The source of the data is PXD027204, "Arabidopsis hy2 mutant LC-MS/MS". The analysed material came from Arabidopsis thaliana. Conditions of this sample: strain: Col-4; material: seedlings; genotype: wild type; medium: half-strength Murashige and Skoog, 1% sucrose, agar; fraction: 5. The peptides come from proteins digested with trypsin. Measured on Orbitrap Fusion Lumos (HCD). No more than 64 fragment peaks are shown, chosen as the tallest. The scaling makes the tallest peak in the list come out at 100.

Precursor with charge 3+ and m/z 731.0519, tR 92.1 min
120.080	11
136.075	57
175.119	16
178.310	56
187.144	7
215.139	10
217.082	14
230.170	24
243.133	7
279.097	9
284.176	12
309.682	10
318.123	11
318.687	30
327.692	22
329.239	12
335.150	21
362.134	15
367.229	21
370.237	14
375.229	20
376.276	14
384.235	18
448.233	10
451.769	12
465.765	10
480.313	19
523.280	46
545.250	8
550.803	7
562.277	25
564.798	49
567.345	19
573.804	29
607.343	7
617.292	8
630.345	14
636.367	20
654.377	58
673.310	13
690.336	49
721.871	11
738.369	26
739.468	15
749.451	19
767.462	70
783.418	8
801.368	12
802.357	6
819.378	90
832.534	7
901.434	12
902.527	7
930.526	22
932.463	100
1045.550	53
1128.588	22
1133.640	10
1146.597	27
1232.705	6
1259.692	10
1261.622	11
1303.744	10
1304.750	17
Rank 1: [TMT6plex]-HLSSLYDTLLEQNLC[Carbamidomethyl]R
Probability correct: 0.99
Other contenders: n/a
Calculated monoisotopic mass: 2190.1306 Da
Error: +1.5 ppm
Matched intensity: 81%
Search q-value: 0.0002
Precursor neutral mass: 2190.134 Da
Annotation:
136.075: imm. Y
175.119: y1
187.144: int TL-CO
215.139: int TL
217.082: int DT
230.170: whole tag
243.133: int LE
279.097: int YD
284.176: b3²⁺
318.123: y2-NH3
318.687: b4-H2O²⁺
327.692: b4²⁺
335.150: y2
367.229: b1
375.229: b5-H2O²⁺
384.235: b5²⁺
448.233: y3
465.765: b6²⁺
480.313: b2
523.280: b7²⁺
545.250: y4-NH3
562.277: y4
564.798: b8-H2O²⁺
567.345: b3
573.804: b8²⁺
630.345: b9²⁺
636.367: b4-H2O
654.377: b4
673.310: y5-NH3
690.336: y5
739.468: a5
749.451: b5-H2O
767.462: b5
801.368: y6-H2O
802.357: y6-NH3
819.378: y6
902.527: a6
930.526: b6
932.463: y7
1045.550: b7
1128.588: b8-H2O
1146.597: b8
1259.692: b9
1261.622: y10